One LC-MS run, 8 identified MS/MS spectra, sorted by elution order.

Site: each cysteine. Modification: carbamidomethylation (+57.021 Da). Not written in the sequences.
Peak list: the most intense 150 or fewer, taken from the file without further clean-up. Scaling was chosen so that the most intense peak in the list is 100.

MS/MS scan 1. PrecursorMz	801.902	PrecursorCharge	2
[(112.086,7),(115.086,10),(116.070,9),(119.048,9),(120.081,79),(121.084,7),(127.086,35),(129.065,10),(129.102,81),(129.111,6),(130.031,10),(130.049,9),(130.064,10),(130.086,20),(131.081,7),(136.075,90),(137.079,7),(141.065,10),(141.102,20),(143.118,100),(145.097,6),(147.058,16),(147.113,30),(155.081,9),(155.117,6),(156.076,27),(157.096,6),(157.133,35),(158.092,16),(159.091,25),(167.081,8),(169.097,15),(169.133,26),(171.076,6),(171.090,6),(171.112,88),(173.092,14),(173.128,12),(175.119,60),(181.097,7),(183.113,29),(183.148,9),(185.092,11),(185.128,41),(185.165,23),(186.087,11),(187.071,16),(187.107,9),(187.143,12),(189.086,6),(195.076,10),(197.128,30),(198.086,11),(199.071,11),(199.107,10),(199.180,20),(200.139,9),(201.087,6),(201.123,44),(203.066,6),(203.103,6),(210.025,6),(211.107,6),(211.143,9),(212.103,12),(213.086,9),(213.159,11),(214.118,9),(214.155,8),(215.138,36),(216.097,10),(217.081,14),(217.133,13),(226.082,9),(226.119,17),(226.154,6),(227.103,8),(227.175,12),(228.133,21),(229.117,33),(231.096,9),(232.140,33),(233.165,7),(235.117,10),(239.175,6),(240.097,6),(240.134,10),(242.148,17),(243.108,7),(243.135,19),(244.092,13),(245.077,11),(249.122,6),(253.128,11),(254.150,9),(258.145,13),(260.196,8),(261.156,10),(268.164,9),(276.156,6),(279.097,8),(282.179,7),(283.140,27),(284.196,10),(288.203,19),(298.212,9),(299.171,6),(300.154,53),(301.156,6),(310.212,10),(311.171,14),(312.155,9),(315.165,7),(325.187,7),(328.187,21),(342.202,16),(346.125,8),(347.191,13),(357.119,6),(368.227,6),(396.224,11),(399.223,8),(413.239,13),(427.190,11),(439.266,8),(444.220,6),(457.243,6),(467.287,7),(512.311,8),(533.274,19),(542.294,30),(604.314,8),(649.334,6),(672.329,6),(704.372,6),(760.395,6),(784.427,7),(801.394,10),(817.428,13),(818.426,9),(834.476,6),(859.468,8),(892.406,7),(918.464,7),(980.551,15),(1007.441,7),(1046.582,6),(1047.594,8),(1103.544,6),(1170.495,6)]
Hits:
1. AVEVTDEVNLWAEK | highly likely
Molecular formula: C71H111N17O25
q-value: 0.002
Neutral mass: 1601.789 Da
Peak labels: {"129.102": "y1-18", "130.086": "y1-17", "143.118": "a2", "147.113": "y1", "159.091": "imm W", "171.112": "b2", "258.145": "y2-18", "276.156": "y2", "300.154": "b3", "301.156": "b3 M+1", "347.191": "y3", "399.223": "b4", "533.274": "y4", "760.395": "y6", "859.468": "y7", "1103.544": "y9"}

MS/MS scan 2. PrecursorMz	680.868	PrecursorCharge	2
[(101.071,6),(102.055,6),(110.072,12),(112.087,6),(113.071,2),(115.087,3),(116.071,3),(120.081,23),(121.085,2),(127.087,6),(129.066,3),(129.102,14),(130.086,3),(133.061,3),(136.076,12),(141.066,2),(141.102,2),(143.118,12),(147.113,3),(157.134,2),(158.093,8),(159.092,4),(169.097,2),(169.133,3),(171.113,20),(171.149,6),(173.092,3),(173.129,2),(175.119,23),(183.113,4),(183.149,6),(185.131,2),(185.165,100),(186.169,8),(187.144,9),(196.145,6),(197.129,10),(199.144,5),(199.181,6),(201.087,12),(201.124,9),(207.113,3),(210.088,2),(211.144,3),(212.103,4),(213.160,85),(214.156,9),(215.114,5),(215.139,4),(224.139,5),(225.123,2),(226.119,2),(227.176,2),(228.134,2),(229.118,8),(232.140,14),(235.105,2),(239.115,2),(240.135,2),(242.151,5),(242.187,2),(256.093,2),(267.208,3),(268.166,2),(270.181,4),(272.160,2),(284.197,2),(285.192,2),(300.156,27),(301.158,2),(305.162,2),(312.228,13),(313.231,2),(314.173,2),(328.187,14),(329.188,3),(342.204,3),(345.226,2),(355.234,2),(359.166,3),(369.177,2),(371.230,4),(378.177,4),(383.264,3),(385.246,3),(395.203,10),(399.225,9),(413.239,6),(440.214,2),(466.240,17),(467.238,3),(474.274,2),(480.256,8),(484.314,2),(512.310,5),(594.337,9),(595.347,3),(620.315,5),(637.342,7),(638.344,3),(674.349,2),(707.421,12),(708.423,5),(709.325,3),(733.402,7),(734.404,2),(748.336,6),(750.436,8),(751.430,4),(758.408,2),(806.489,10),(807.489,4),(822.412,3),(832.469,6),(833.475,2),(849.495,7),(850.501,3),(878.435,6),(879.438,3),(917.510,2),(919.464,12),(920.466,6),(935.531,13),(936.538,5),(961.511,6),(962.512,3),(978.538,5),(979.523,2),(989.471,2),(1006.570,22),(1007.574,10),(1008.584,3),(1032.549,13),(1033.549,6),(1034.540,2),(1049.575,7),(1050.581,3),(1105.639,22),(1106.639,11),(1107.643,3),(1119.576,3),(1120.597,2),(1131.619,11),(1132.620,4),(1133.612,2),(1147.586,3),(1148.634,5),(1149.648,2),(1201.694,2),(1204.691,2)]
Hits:
1. VLDLPLNDASFR selected as M+1 | highly likely
Molecular formula: C61H98N16O19
Neutral mass: 1359.721 Da (M+1 peak)
Peak labels: {"112.087": "imm R-17", "120.081": "imm F", "121.085": "imm F M+1", "158.093": "y1-17", "175.119": "y1", "185.165": "a2", "186.169": "a2 M+1", "213.160": "b2", "305.162": "y2-17", "328.187": "b3", "329.188": "b3 M+1", "342.204": "int(LDL)", "440.214": "int(PLND)", "480.256": "y4", "709.325": "y6", "822.412": "y7", "919.464": "y8", "920.466": "y8 M+1", "1032.549": "y9", "1033.549": "y9 M+1"}

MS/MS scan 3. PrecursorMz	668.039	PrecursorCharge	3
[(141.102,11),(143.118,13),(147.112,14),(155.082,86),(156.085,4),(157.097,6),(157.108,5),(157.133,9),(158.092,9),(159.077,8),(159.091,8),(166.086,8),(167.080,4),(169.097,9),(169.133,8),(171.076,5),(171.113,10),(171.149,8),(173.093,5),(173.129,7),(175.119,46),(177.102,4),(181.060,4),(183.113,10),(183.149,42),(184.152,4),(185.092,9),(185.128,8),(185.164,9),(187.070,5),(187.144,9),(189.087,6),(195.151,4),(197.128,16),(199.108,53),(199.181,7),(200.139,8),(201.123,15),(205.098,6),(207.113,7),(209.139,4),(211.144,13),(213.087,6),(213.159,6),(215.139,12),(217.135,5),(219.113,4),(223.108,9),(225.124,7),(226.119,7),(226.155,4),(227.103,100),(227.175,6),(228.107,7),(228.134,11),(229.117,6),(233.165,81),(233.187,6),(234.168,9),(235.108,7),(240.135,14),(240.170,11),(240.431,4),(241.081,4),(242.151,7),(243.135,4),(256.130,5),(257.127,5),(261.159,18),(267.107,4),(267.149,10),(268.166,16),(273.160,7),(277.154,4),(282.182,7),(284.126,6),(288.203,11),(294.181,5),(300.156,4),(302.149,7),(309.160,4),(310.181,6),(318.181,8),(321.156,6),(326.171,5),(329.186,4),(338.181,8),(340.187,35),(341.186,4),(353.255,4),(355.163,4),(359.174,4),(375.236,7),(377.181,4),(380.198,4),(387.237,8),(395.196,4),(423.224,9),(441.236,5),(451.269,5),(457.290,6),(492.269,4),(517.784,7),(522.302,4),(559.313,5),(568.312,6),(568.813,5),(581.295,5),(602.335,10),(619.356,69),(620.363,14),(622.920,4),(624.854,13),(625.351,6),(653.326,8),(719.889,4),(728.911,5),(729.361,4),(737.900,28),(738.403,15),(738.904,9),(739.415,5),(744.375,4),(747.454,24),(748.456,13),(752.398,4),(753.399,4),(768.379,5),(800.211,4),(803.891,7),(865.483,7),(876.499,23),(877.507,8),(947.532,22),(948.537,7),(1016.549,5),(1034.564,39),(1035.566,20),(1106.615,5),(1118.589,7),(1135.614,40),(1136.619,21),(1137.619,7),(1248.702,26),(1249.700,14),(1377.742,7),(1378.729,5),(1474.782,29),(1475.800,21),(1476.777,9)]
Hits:
1. LFGPLPELTSAEKPALYR | almost certain
Molecular formula: C94H148N22O26
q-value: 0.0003
Neutral mass: 2001.095 Da
Peak labels: {"157.108": "y1-18", "158.092": "y1-17", "175.119": "y1", "233.165": "a2", "234.168": "a2 M+1", "261.159": "b2", "268.166": "int(GPL)", "282.182": "int(PAL)", "302.149": "int(FGP)", "310.181": "y5(2+)", "318.181": "b3", "321.156": "y2-17", "338.181": "y2", "340.187": "int(LPE)", "441.236": "int(PELT)", "451.269": "y3", "517.784": "y9(2+)", "522.302": "y4", "559.313": "y10-18(2+)", "568.312": "y10(2+)", "568.813": "y10(2+) M+1", "602.335": "y5-17", "619.356": "y5", "620.363": "y5 M+1", "624.854": "y11(2+)", "625.351": "y11(2+) M+1", "737.900": "y13(2+)", "738.403": "y13(2+) M+1", "738.904": "y13(2+) M+2", "747.454": "y6", "748.456": "y6 M+1", "876.499": "y7", "877.507": "y7 M+1", "947.532": "y8", "948.537": "y8 M+1", "1016.549": "y9-18", "1034.564": "y9", "1035.566": "y9 M+1", "1118.589": "y10-17", "1135.614": "y10", "1136.619": "y10 M+1", "1137.619": "y10 M+2", "1248.702": "y11", "1249.700": "y11 M+1", "1377.742": "y12", "1474.782": "y13"}

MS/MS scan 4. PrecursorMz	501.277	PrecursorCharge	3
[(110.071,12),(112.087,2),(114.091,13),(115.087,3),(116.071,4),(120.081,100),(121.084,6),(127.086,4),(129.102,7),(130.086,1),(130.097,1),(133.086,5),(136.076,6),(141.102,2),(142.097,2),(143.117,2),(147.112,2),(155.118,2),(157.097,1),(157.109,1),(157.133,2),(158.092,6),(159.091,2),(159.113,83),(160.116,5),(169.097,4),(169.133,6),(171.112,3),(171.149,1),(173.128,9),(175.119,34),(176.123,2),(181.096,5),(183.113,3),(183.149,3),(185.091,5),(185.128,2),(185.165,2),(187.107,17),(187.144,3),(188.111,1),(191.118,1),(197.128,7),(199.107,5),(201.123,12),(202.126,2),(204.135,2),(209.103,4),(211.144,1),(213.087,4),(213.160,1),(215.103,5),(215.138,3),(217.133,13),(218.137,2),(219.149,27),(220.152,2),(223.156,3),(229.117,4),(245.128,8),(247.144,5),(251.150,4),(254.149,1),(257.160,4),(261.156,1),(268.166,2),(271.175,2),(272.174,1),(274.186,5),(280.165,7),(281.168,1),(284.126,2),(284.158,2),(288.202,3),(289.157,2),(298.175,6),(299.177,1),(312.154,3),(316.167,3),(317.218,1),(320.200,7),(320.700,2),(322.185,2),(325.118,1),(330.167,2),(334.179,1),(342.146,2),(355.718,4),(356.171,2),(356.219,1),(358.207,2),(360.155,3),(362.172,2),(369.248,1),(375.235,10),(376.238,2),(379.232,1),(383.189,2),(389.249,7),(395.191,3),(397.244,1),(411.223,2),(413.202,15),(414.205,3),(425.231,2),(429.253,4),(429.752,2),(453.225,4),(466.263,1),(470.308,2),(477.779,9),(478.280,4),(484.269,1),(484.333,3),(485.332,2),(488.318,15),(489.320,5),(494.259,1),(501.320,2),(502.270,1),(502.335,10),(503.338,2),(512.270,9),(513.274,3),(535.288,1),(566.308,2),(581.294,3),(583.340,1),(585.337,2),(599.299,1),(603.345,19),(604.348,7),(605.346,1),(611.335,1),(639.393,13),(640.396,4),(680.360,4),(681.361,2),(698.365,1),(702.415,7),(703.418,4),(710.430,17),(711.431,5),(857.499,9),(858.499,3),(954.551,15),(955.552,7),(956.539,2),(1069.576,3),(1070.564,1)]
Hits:
1. SVFVDPFAHITLR | almost certain
Molecular formula: C71H108N18O18
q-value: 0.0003
Neutral mass: 1500.809 Da
Peak labels: {"110.071": "imm H", "112.087": "imm R-17", "120.081": "imm F", "121.084": "imm F M+1", "157.109": "y1-18", "158.092": "y1-17", "159.113": "a2", "160.116": "a2 M+1", "169.097": "b2-18", "175.119": "y1", "176.123": "y1 M+1", "185.091": "int(DP-28)", "187.107": "b2", "187.144": "int(IT-28)", "188.111": "b2 M+1", "209.103": "int(AH)", "213.087": "int(DP)", "215.103": "int(VD)", "215.138": "int(IT)", "217.133": "int(PF-28)", "218.137": "int(PF-28) M+1", "219.149": "int(VF-28)", "220.152": "int(VF-28) M+1", "223.156": "int(HI-28)", "245.128": "int(PF)", "247.144": "int(VF)", "251.150": "int(HI)", "271.175": "y2-17", "288.202": "y2", "312.154": "int(VDP)", "316.167": "b3-18", "320.200": "y5(2+)", "320.700": "y5(2+) M+1", "322.185": "int(AHI)", "334.179": "b3", "355.718": "y6(2+)", "356.171": "int(FAH)", "356.219": "y6(2+) M+1", "360.155": "int(DPF)", "362.172": "int(FVD)", "389.249": "y3", "429.253": "y7(2+)", "429.752": "y7(2+) M+1", "453.225": "int(PFAH)", "477.779": "y8(2+)", "478.280": "y8(2+) M+1", "535.288": "y9(2+)", "566.308": "int(PFAHI)", "639.393": "y5", "640.396": "y5 M+1", "710.430": "y6", "711.431": "y6 M+1", "857.499": "y7", "858.499": "y7 M+1", "954.551": "y8", "955.552": "y8 M+1", "1069.576": "y9"}
Probably co-isolated: VPTVDVSVVDLTVR (3+, m/z 500.29): b2 197.128, y2 274.186, b3 298.175, y3 375.235, b4 397.244, y4 488.318, b5 512.270, y5 603.345, b6 611.335, y6 702.415

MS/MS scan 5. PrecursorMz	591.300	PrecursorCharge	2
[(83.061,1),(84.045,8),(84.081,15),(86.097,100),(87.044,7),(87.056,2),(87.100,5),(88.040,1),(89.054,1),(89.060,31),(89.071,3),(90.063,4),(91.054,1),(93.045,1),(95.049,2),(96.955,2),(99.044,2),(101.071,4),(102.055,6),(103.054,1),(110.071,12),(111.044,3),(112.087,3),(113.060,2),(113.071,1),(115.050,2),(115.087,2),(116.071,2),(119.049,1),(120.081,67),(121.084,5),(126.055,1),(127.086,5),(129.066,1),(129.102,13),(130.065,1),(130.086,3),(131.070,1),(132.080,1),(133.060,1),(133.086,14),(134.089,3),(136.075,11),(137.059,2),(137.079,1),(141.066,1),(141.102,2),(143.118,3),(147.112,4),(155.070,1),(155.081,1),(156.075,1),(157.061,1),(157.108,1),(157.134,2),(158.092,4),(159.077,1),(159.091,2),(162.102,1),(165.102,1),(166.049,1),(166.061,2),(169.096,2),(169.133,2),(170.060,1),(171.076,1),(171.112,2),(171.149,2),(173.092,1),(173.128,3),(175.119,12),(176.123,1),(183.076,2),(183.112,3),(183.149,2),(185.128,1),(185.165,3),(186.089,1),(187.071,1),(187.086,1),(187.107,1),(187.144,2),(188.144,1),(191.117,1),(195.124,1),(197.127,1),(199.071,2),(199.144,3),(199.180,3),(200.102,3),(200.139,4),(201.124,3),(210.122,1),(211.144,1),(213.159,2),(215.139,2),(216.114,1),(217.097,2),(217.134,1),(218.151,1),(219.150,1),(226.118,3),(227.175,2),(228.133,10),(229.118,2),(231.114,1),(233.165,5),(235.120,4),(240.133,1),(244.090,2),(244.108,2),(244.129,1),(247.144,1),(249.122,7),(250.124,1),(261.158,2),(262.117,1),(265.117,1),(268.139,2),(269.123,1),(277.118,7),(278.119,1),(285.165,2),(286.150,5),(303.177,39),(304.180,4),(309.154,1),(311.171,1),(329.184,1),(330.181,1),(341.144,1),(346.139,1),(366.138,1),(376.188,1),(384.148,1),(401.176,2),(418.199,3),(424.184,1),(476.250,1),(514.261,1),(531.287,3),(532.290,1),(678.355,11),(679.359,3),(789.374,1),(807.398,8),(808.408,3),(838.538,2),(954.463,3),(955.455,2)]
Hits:
1. GGLFEFLDQR | almost certain
Molecular formula: C54H80N14O16
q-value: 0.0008
Neutral mass: 1180.585 Da
Peak labels: {"84.045": "imm E-18", "86.097": "imm L/I", "87.056": "a2", "87.100": "imm L/I M+1", "88.040": "imm D", "101.071": "imm Q", "102.055": "imm E", "112.087": "imm R-17", "115.050": "b2", "120.081": "imm F", "121.084": "imm F M+1", "143.118": "int(GL-28)", "157.108": "y1-18", "158.092": "y1-17", "171.112": "int(GL)", "175.119": "y1", "176.123": "y1 M+1", "200.139": "a3", "201.124": "int(LD-28)", "210.122": "b3-18", "228.133": "b3", "229.118": "int(LD)", "233.165": "int(LF-28)", "244.090": "int(DQ)", "249.122": "int(FE-28)", "250.124": "int(FE-28) M+1", "261.158": "int(LF)", "277.118": "int(FE)", "278.119": "int(FE) M+1", "285.165": "y2-18", "286.150": "y2-17", "303.177": "y2", "304.180": "y2 M+1", "376.188": "int(FLD)", "401.176": "y3-17", "418.199": "y3", "424.184": "int(FEF)", "514.261": "y4-17", "531.287": "y4", "532.290": "y4 M+1", "678.355": "y5", "679.359": "y5 M+1", "807.398": "y6", "808.408": "y6 M+1", "954.463": "y7"}

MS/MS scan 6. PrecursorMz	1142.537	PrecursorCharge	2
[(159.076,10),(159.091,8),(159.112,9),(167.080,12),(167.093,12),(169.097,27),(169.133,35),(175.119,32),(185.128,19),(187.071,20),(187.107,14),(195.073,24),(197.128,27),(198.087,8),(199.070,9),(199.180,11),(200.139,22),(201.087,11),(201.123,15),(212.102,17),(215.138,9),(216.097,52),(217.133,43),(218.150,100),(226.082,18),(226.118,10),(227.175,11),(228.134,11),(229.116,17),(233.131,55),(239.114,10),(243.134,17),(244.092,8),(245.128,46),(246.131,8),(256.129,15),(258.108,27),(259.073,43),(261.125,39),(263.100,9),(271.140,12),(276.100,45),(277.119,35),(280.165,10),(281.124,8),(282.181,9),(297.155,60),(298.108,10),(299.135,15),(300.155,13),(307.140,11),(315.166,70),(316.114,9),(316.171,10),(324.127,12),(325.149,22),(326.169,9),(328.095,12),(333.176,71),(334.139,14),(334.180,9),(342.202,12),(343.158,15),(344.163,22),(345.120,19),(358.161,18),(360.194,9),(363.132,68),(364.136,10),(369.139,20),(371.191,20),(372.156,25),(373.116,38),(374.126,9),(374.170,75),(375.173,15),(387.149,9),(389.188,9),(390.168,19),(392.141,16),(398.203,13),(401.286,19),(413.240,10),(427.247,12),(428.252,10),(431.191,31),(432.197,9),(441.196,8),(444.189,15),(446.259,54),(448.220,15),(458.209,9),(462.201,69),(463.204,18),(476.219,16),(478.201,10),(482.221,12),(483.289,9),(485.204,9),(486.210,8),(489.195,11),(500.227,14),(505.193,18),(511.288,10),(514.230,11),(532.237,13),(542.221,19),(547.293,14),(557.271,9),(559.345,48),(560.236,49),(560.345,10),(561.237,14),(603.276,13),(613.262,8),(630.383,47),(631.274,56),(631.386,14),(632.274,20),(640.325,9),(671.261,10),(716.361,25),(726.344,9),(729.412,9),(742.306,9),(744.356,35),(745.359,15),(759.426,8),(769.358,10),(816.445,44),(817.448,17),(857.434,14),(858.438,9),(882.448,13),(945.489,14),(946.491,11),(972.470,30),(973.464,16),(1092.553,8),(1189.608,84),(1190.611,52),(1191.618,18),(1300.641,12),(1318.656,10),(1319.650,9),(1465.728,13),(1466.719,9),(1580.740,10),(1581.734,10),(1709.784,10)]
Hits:
1. VSQM(ox)IEDFEPFEGEALLDAK | almost certain
Molecular formula: C101H154N22O36S
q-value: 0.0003
Neutral mass: 2283.059 Da
Peak labels: {"159.112": "a2", "169.097": "b2-18", "187.107": "b2", "200.139": "y2-18", "201.123": "y2-17", "218.150": "y2", "258.108": "int(GEA)", "297.155": "b3-18", "300.155": "int(LDA)", "315.166": "b3", "316.114": "int(EGE)", "316.171": "b3 M+1", "333.176": "y3", "334.139": "int(FEG)", "334.180": "y3 M+1", "342.202": "int(LLD)", "345.120": "int(SQM(ox)-18)", "358.161": "int(IED)", "363.132": "int(SQM(ox))", "364.136": "int(SQM(ox)) M+1", "371.191": "int(GEAL)", "372.156": "int(M(ox)IE-18)", "374.170": "int(FEP)", "375.173": "int(FEP) M+1", "387.149": "int(EGEA)", "390.168": "int(M(ox)IE)", "392.141": "int(EDF)", "398.203": "b4-64", "413.240": "int(ALLD)", "428.252": "y4-18", "431.191": "int(PFEG)", "432.197": "int(PFEG) M+1", "444.189": "b4-18", "446.259": "y4", "462.201": "b4", "463.204": "b4 M+1", "476.219": "int(SQM(ox)I)", "489.195": "int(DFEP)", "505.193": "int(M(ox)IED)", "511.288": "b5-64", "557.271": "b5-18", "559.345": "y5", "560.236": "int(PFEGE)", "560.345": "y5 M+1", "561.237": "int(PFEGE) M+1", "630.383": "y6", "631.274": "int(PFEGEA)", "631.386": "y6 M+1", "632.274": "int(PFEGEA) M+1", "640.325": "b6-64", "759.426": "y7", "816.445": "y8", "817.448": "y8 M+1", "945.489": "y9", "946.491": "y9 M+1", "1092.553": "y10", "1189.608": "y11", "1190.611": "y11 M+1", "1191.618": "y11 M+2", "1300.641": "y12-18", "1318.656": "y12", "1319.650": "y12 M+1", "1465.728": "y13", "1466.719": "y13 M+1", "1580.740": "y14", "1581.734": "y14 M+1", "1709.784": "y15"}

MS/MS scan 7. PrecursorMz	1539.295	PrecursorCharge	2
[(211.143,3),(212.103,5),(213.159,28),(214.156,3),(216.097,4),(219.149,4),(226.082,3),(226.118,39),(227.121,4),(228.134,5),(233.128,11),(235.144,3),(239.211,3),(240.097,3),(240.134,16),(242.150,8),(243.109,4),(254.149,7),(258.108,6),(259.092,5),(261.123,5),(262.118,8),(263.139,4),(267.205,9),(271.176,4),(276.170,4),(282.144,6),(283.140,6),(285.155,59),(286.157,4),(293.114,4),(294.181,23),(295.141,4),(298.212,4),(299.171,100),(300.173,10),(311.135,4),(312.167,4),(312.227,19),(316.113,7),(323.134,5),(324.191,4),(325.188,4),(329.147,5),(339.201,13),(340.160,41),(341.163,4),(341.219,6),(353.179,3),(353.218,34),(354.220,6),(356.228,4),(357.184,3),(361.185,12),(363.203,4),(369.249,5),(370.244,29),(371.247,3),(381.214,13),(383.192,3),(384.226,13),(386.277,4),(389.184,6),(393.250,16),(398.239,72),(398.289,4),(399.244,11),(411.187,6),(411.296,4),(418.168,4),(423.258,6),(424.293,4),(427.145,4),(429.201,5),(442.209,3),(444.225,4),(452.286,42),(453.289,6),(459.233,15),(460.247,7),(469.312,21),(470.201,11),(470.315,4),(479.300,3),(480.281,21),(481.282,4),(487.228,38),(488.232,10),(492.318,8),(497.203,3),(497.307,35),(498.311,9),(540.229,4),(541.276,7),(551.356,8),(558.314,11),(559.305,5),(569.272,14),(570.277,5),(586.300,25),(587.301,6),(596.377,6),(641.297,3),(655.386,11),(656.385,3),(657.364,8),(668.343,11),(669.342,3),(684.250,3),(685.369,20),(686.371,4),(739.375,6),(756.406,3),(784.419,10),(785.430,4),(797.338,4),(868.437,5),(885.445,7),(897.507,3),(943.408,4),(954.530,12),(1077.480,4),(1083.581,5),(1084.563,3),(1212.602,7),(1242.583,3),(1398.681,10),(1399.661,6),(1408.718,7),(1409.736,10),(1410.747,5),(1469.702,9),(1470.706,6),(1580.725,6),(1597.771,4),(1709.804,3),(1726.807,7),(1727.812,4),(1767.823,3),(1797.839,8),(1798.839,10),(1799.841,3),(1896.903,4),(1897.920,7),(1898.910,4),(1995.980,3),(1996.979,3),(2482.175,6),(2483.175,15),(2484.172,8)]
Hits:
1. GQLVVVPQNFVVAEQAGEEEGLEYVVFK | almost certain
Molecular formula: C141H217N33O44
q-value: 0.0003
Neutral mass: 3076.575 Da
Peak labels: {"240.097": "int(AGE-18)", "258.108": "int(AGE)", "271.176": "a3", "276.170": "y2-18", "282.144": "b3-17", "294.181": "y2", "298.212": "int(VVV)", "299.171": "b3", "300.173": "b3 M+1", "311.135": "int(AEQ-18)", "312.227": "int(LVV)", "316.113": "int(GEE)", "325.188": "int(VPQ)", "329.147": "int(AEQ)", "340.160": "int(PQN)", "341.163": "int(PQN) M+1", "341.219": "int(QLV)", "361.185": "int(NFV)", "370.244": "a4", "371.247": "a4 M+1", "381.214": "b4-17", "393.250": "y3", "398.239": "b4", "399.244": "b4 M+1", "411.296": "int(LVVV)", "469.312": "a5", "470.315": "a5 M+1", "479.300": "b5-18", "480.281": "b5-17", "481.282": "b5-17 M+1", "487.228": "int(PQNF)", "488.232": "int(PQNF) M+1", "492.318": "y4", "497.307": "b5", "498.311": "b5 M+1", "586.300": "int(PQNFV)", "587.301": "int(PQNFV) M+1", "596.377": "b6", "655.386": "y5", "656.385": "y5 M+1", "685.369": "int(PQNFVV)", "686.371": "int(PQNFVV) M+1", "784.419": "y6", "785.430": "y6 M+1", "897.507": "y7", "954.530": "y8", "1083.581": "y9", "1212.602": "y10", "1398.681": "y12", "1469.702": "y13", "1470.706": "y13 M+1", "1580.725": "y14-17", "1597.771": "y14", "1709.804": "y15-17", "1726.807": "y15", "1727.812": "y15 M+1", "1797.839": "y16", "1798.839": "y16 M+1", "1799.841": "y16 M+2", "1896.903": "y17", "1897.920": "y17 M+1", "1898.910": "y17 M+2", "1995.980": "y18", "1996.979": "y18 M+1", "2482.175": "y22", "2483.175": "y22 M+1", "2484.172": "y22 M+2"}

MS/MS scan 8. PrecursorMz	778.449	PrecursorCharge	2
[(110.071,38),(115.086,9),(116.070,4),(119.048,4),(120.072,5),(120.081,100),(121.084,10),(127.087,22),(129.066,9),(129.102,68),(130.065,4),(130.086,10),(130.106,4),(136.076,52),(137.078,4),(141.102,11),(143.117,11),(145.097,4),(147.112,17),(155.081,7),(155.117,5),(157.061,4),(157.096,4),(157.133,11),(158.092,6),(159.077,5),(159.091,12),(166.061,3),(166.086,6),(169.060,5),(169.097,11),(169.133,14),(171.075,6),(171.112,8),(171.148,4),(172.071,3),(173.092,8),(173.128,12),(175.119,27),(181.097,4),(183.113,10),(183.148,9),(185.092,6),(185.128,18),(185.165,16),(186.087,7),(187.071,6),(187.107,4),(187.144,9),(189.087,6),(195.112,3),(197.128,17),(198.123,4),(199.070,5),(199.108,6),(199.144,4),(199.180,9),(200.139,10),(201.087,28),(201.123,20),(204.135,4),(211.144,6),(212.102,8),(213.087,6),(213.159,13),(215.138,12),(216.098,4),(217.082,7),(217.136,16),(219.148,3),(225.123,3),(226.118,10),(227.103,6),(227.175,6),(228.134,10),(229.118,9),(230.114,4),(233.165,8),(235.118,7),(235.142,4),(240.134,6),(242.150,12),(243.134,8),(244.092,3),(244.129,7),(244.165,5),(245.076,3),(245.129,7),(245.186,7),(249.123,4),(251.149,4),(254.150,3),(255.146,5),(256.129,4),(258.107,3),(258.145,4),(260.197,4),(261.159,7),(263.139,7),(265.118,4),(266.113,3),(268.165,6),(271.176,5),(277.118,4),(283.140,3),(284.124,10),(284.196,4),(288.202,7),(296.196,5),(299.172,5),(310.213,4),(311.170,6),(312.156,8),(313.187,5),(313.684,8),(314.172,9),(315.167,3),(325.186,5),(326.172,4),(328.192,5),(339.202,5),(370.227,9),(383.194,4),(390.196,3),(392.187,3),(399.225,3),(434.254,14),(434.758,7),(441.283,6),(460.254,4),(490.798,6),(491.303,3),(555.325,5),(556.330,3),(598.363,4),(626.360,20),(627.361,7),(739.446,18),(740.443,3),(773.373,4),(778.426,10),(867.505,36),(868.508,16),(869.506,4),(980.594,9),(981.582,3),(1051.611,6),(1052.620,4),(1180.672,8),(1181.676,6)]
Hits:
1. KGAALNAIQIAEMLL | almost certain
Molecular formula: C69H122N18O20S
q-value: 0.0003
Neutral mass: 1554.883 Da
Peak labels: {"169.097": "b2-17", "227.175": "y2-18", "240.134": "b3-17", "245.186": "y2", "311.170": "b4-17", "313.684": "b7(2+)", "370.227": "b8(2+)", "434.254": "b9(2+)", "434.758": "b9(2+) M+1", "441.283": "b5", "490.798": "b10(2+)", "491.303": "b10(2+) M+1", "555.325": "b6", "556.330": "b6 M+1", "598.363": "a7", "626.360": "b7", "627.361": "b7 M+1", "739.446": "b8", "740.443": "b8 M+1", "867.505": "b9", "868.508": "b9 M+1", "869.506": "b9 M+2", "980.594": "b10", "1180.672": "b12", "1181.676": "b12 M+1"}

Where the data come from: Enzymatic digestion was performed using trypsin. The peptide ions were fragmented by HCD.